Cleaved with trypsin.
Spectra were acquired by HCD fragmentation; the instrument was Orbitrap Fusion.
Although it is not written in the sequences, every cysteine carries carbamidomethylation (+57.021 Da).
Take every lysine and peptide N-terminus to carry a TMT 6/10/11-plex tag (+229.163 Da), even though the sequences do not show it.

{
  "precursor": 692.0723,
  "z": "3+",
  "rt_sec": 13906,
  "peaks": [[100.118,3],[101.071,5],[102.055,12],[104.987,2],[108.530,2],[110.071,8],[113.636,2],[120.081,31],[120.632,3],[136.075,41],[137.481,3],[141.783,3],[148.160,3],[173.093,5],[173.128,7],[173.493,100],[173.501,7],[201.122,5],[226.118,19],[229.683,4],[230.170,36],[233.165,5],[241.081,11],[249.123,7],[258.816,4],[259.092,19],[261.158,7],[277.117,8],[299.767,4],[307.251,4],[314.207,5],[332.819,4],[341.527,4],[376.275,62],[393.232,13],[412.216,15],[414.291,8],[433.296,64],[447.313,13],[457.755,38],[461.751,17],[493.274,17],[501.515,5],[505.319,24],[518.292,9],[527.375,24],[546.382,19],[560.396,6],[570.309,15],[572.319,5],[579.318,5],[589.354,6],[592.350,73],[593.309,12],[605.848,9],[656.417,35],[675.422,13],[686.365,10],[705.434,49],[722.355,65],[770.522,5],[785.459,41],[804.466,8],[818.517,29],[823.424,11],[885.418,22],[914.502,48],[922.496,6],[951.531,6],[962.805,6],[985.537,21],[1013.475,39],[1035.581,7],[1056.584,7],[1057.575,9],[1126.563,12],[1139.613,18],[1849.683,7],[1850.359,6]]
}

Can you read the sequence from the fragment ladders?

Precursor record: m/z 692.0723 | charge 3+ | neutral mass 2073.195 Da.

The y series goes from the C-terminus, and its starting value is water plus a proton (19.018):
y1 376.275: +357.257 = K(+229.16)
y2 505.319: +129.044 = E
y3 592.350: +87.031 = S
y4 705.434: +113.084 = L/I
y5 818.517: +113.083 = L/I
Between the last y ion and the whole peptide (MH+): 1255.69 = residues not identified by this step

With a proton (1.007) as the starting point, the b ladder from the N-terminus reads:
b2 414.291: +413.284 = a gap that fits A + L/I, after taking off the terminal +229.16 (order open)
b3 527.375: +113.084 = L/I
b4 656.417: +129.042 = E
b5 785.459: +129.042 = E
b6 914.502: +129.043 = E
b7 985.537: +71.035 = A
b8 1056.584: +71.047 = A

From b 1056.584, y 818.517 and the neutral mass: 200.11 = a gap that fits L/I + S, or T + V (order open)

Sequence with mass gaps: <gap 413.284>LEEEAA<gap 200.11>LLSEK. Mass does not tell L from I, so L stands for either.

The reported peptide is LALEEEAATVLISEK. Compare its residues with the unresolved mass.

(tmt)-LA weighs 413.284, for the gap of 413.284.
TV weighs 200.116, for the gap of 200.11.
Peptide mass: 2073.197 Da (calculated).

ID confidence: almost certain, 99%
Ions assigned: immonium E at 102.055; whole tag at 230.170; int(TVL) at 314.207; y1+ at 376.275; b2+ at 414.291; y2+ at 505.319; b3+ at 527.375; y3+ at 592.350; b4+ at 656.417; y4+ at 705.434; b5+ at 785.459; y5+ at 818.517; b6+ at 914.502; b7+ at 985.537; b8+ at 1056.584; b9-H2O+ at 1139.613
Likely interfering peptide: FTDEYQLFEELGK (3+, m/z 693.03): y2+ at 433.296; y3+ at 546.382; b3+ at 593.309; y4+ at 675.422; b4+ at 722.355; y5+ at 804.466; b5+ at 885.418; y6+ at 951.531; b6+ at 1013.475; b7+ at 1126.563